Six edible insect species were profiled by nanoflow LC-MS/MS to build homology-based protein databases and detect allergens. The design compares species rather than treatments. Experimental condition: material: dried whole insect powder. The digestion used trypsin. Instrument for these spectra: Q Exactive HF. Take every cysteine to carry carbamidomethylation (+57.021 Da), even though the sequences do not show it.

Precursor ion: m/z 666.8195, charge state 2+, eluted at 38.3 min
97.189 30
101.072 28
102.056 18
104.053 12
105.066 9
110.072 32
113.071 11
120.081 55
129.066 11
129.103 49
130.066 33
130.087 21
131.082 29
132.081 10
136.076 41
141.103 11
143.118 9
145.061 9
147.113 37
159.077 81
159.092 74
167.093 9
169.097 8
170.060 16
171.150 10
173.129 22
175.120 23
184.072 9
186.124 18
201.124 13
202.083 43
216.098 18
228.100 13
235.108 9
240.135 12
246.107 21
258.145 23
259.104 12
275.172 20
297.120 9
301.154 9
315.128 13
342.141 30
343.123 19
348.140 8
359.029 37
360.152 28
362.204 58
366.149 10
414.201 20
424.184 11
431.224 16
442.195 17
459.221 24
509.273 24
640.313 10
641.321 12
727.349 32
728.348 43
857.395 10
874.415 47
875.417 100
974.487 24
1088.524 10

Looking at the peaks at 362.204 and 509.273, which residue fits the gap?
Observed 147.069, residue mass 147.068, matched to phenylalanine (F).

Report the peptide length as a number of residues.
Length: 12 residues.

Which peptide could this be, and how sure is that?
1) TGSNVFSMFSQK (confidence 0.99)

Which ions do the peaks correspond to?
147.113 -> y1+, 275.172 -> y2+, 362.204 -> y3+, 509.273 -> y4+, 640.313 -> y5+, 727.349 -> y6+, 874.415 -> y7+, 159.077 -> b2+, 246.107 -> b3+, 360.152 -> b4+, 459.221 -> b5+, 129.103 -> y1-H2O+, 130.087 -> y1-NH3+, 258.145 -> y2-NH3+, 857.395 -> y7-NH3+, 228.100 -> b3-H2O+, 342.141 -> b4-H2O+, 343.123 -> b4-NH3+, 442.195 -> b5-NH3+, 131.082 -> a2+, 431.224 -> a5+, 259.104 -> internal GSN, 301.154 -> internal SNV, 348.140 -> internal FSM-H2O, 366.149 -> internal FSM, 101.072 -> Imm-Q, 104.053 -> Imm-M, 120.081 -> Imm-F

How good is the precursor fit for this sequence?
The theoretical m/z is 666.8163, which gives an error of +4.8 ppm.

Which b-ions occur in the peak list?
b2, b3, b4 and b5.